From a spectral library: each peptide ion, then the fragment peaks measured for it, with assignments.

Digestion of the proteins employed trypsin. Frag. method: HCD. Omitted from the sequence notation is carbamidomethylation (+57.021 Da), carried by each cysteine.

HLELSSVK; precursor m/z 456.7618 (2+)
775.454[10%] "y7"
766.291[4%]
714.326[10%]
674.412[4%]
667.332[15%]
666.321[25%]
662.372[10%] "y6"
649.331[14%] "b6-H2O"
648.329[5%]
631.319[6%]
618.307[4%]
613.286[4%]
573.323[13%]
562.304[5%] "b5-H2O"
493.276[7%] "b4"
454.241[11%]
429.254[5%]
420.246[5%] "y4"
380.194[7%] "b3"
362.182[8%] "b3-H2O"
352.199[10%] "a3"
312.179[4%]
278.153[4%]
263.102[5%]
251.150[31%] "b2"
247.129[4%]
246.181[25%] "y2"
243.134[4%] "int(LE)"
239.114[19%]
235.108[7%]
229.093[9%]
223.156[30%] "a2"
222.088[4%]
219.113[8%]
217.097[6%]
213.087[7%]
212.067[5%]
197.128[7%]
195.088[6%]
185.165[4%]
184.072[4%]
178.134[4%]
175.119[5%]
169.134[33%]
167.093[5%]
157.134[8%]
147.113[58%] "y1"
138.066[6%]
136.076[19%]
133.043[7%]
130.087[38%] "y1-NH3"
129.102[47%] "y1-H2O"
120.081[100%]
110.072[98%] "immonium H"
102.056[5%] "immonium E"
101.072[4%]
88.040[6%]
87.056[6%]
86.097[82%] "immonium L/I"
84.081[40%] "immonium K-NH3"
84.045[7%] "immonium E-H2O"
74.061[4%]
72.082[69%] "immonium V"
70.066[84%]
Posterior probability: 99%